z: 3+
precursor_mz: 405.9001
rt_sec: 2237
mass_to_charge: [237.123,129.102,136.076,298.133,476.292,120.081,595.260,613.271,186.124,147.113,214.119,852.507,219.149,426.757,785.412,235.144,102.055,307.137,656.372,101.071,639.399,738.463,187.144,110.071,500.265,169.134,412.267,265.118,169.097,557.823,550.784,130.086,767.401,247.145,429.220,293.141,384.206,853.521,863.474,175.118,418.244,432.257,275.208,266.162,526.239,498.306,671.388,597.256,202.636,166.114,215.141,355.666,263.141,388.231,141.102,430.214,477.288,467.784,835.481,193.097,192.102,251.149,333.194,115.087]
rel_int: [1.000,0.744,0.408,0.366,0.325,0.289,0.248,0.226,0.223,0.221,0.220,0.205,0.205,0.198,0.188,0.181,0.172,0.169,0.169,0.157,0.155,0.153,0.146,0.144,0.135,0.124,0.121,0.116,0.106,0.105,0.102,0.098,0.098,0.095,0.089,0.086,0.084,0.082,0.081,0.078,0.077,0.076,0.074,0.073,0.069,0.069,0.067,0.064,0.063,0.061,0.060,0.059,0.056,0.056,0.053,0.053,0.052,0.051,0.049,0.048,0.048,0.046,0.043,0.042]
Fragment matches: 237.123 = a2; 129.102 = y1-18; 136.076 = imm Y; 476.292 = y8(2+); 147.113 = y1; 852.507 = y7; 426.757 = y7(2+); 639.399 = y5; 738.463 = y6; 110.071 = imm H; 412.267 = y3; 265.118 = b2; 557.823 = y9(2+); 130.086 = y1-17; 418.244 = y7-17(2+); 275.208 = y2; 835.481 = y7-17
Interpretation: TYVNVNIHKK (firm, 99%)
Modifications: none | Explained intensity: 44% | Bonds covered: 8 of 9 | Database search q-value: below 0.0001 | Order taken from the database: N6-I7

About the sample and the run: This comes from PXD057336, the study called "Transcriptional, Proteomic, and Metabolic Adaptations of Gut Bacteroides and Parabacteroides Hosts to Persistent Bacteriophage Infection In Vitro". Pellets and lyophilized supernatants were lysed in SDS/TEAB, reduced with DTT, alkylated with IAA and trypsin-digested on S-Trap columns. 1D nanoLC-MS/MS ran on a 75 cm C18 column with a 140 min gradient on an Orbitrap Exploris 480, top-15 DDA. Proteolysis: trypsin. Data were collected with HCD fragmentation on Orbitrap Exploris 480.